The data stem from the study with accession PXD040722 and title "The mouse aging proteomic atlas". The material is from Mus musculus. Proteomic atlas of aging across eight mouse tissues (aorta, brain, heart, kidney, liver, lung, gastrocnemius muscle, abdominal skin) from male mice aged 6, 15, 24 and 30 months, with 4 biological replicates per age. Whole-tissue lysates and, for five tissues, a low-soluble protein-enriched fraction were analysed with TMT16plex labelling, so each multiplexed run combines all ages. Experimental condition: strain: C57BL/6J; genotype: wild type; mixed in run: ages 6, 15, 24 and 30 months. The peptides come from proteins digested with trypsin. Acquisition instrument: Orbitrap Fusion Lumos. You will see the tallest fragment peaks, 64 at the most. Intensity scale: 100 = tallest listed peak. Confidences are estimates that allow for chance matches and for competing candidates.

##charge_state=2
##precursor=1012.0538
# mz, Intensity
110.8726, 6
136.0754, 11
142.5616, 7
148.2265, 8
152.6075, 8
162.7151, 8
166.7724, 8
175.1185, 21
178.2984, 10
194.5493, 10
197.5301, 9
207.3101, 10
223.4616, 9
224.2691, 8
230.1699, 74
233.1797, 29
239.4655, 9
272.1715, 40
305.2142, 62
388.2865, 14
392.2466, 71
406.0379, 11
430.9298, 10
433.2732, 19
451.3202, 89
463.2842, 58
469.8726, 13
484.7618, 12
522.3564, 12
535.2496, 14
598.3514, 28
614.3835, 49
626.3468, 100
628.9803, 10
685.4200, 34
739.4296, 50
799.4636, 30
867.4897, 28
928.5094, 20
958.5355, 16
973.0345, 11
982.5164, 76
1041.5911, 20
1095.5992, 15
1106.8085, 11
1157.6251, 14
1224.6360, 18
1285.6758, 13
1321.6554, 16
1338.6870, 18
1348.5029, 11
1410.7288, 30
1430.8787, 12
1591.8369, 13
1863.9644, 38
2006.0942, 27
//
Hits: {"(+304.21)-SAYLQDIENAYK(+304.21)": 0.99}
Calculated monoisotopic mass: 2022.0919 Da
From protein: NADH dehydrogenase [ubiquinone] 1 alpha subcomplex subunit 10, mitochondrial (Ndufa10, Q99LC3)
Position in protein: 231-242
Neutral mass: 2022.093 Da
Order not fixed by the main ion series: none
Interpreted peaks:
ion	m/z
b3	626.3468
y1	451.3202
b6	982.5164
b1	392.2466
tag ion	305.2142
b2	463.2842
b4	739.4296
y2	614.3835
y3	685.4200
y4	799.4636
a3	598.3514
b5	867.4897
y5	928.5094
y6	1041.5911
b9	1338.6870
b8	1224.6360
b9-NH3	1321.6554
b7	1095.5992
imm(Y)	136.0754